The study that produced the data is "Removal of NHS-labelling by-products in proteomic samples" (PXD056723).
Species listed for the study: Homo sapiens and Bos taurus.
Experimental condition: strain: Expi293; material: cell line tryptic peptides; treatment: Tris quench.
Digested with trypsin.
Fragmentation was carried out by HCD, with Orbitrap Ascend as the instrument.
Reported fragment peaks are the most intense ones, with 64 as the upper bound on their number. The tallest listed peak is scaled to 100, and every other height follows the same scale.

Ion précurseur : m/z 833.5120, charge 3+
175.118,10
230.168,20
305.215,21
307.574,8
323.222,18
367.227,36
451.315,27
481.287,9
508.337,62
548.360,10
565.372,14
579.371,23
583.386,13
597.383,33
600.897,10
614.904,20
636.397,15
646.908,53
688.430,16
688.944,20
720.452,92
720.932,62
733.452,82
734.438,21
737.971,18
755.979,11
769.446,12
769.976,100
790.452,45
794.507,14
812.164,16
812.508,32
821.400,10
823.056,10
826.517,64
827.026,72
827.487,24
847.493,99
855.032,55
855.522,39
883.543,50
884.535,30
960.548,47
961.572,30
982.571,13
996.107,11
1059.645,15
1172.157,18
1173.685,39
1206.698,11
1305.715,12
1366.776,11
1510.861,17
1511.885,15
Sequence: [+304.2071]-M[+15.9949]K[+304.2071]PLVVFVLGGPGAGK[+304.2071], probability 0.99
Modifications: a TMTpro tag on the N-terminus, oxidation on M1, a TMTpro tag on K2 and a TMTpro tag on K16
Formula: C98[13C]21H199N21[15N]6O27S
Mass error: -5.4 ppm
Backbone bonds with an ion: 12 of 15
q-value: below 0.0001
Protein match: UMP-CMP kinase (CMPK1, P30085)
Organism: Homo sapiens
Neutral mass: 2497.514 Da
Stretches of unproven order: M1-K2, P3-V5
Assignments: 451.315: y1, 508.337: y2, 579.371: y3, 636.397: y4, 733.452: y5, 367.227: y5 2+, 847.493: y7, 1059.645: y9, 1206.698: y10, 884.535: b2, 597.383: b5 2+, 646.908: b6 2+, 720.452: b7 2+, 769.976: b8 2+, 826.517: b9 2+, 855.032: b10 2+, 883.543: b11 2+, 996.107: b14 2+, 305.215: cleaved tag, 827.026: b9 2+ iso1